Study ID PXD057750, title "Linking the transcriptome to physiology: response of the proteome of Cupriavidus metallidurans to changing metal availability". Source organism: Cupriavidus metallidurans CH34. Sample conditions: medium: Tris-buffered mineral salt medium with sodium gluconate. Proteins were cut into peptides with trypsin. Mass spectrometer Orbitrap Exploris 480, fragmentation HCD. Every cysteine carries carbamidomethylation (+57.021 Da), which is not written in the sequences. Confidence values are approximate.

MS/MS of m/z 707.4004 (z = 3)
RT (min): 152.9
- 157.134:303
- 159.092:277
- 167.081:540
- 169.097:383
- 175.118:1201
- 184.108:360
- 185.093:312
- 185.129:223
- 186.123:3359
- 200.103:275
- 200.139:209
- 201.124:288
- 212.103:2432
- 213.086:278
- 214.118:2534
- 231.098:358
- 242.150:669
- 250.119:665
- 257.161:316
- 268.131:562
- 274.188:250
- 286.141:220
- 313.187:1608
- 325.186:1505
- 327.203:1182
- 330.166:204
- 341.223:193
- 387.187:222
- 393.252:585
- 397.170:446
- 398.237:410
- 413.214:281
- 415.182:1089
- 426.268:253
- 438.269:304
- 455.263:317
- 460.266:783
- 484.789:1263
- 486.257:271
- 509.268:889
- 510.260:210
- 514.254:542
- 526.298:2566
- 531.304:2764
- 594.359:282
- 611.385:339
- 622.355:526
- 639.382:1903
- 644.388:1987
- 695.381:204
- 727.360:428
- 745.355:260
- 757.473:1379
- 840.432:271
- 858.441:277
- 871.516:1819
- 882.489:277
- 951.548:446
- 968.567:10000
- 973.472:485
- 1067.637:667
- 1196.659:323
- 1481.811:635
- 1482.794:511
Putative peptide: NVIQALPSTEVPNLIAWVR
Probability: 0.99
Calculated monoisotopic mass: 2119.1790 Da; Mass error: +0.2 ppm; Explained intensity: 87%; Bond coverage: 14 of 18; Protein match: PilY1, Type IV fimbrial biogenesis protein (Signal peptide) (pilY1, Q1LBC8); Neutral mass: 2119.179 Da
Fragment annotation:
internal AL-CO 157.134
imm W 159.092
internal PS-H2O 167.081
y1+ 175.118
internal PN-CO 184.108
internal PS 185.093
internal AL 185.129
a2+ 186.123
internal QA 200.103
internal PN 212.103
internal TE-H2O 213.086
b2+ 214.118
internal TE 231.098
internal IQ 242.150
y2-NH3+ 257.161
internal PST-H2O 268.131
y2+ 274.188
internal PST 286.141
internal IQA 313.187
internal PNL 325.186
b3+ 327.203
internal TEV 330.166
internal PSTE 415.182
internal IQAL 426.268
internal PNLI 438.269
b4+ 455.263
y3+ 460.266
y8++ 484.789
b5-NH3+ 509.268
internal PSTEV 514.254
b5+ 526.298
y4+ 531.304
a6+ 611.385
b6-NH3+ 622.355
b6+ 639.382
y5+ 644.388
y6+ 757.473
y7+ 871.516
y8-NH3+ 951.548
y8+ 968.567
y9+ 1067.637
y13+ 1481.811